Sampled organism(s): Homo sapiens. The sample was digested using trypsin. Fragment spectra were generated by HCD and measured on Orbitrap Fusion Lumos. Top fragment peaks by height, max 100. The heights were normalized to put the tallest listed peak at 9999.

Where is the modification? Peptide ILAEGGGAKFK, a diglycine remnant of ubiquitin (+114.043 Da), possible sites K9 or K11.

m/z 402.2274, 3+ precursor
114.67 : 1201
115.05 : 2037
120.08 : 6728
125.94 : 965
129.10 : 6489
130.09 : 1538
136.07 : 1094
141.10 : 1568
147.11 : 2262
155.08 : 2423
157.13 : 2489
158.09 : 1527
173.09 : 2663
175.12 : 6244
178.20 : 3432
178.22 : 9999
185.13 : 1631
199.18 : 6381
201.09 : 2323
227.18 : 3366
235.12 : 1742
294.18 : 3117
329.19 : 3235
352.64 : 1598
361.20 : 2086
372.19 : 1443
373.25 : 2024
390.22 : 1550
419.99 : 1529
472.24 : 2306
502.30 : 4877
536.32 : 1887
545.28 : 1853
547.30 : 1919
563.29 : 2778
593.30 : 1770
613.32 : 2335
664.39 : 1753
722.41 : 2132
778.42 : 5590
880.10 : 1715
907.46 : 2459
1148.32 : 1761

K9 bears the modification, and the peptide is ILAEGGGAK[GG]FK. The signal assigned to y1 at 147.11 and y2 at 294.18 is compatible with K9 and not with K11.

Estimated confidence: near certain
Peak annotations: immonium F = 120.08, y1-H2O = 129.10, a2 = 199.18, y7 = 778.42, b2 = 227.18, y2 = 294.18, y8 = 907.46, y1 = 147.11, y6++ = 361.20, y3 = 536.32, y1-NH3 = 130.09